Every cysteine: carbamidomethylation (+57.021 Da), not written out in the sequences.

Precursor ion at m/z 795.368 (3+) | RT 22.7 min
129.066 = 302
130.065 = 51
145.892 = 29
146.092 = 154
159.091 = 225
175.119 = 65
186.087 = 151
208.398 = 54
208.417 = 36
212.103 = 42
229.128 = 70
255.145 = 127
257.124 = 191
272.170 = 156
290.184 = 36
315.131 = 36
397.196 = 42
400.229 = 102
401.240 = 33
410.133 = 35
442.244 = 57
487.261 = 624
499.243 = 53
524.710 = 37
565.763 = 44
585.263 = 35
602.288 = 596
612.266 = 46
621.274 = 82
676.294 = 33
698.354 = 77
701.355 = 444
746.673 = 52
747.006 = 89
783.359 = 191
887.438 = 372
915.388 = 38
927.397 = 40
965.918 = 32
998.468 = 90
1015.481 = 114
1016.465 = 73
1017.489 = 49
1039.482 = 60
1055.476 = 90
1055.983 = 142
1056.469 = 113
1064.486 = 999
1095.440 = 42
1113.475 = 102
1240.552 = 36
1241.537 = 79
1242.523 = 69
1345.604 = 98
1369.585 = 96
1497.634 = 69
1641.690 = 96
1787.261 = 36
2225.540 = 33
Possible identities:
1) AGQPTSRPEN[Deamidated]GSGEQWVDSGAPR, 95%
Elemental formula: C98H150N32O38 | Matched intensity: 75% | Bond coverage: 13 of 22 | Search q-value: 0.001 | Residues whose order the peaks leave open: A1-G2, P4-R7, P8-N10, G11-G13, G20-A21
What each peak is:
175.119 y1 +R
272.170 y2 +P
400.229 y4 +GA
487.261 y5 +S
602.288 y6 +D
701.355 y7 +V
887.438 y8 +W
1015.481 y9 +Q
1345.604 y13
1064.486 y20²⁺
129.066 b2 +AG
257.124 b3 +Q
698.354 b7
1039.482 b10 +PEN[Deamidated]
1240.552 b13 +GSG
1369.585 b14 +E
1497.634 b15 +Q
255.145 y2-NH3
585.263 y6-NH3
998.468 y9-NH3
499.243 y9-H2O²⁺
1055.476 y20-H2O²⁺
1055.983 y20-NH3²⁺
612.266 b13-NH3²⁺
676.294 b14-H2O²⁺
229.128 a3
186.087 internal-GQ
315.131 internal-GEQ
159.091 imm. W

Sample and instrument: Peptides were generated by digestion with trypsin. Spectra were recorded on Q Exactive using HCD fragmentation.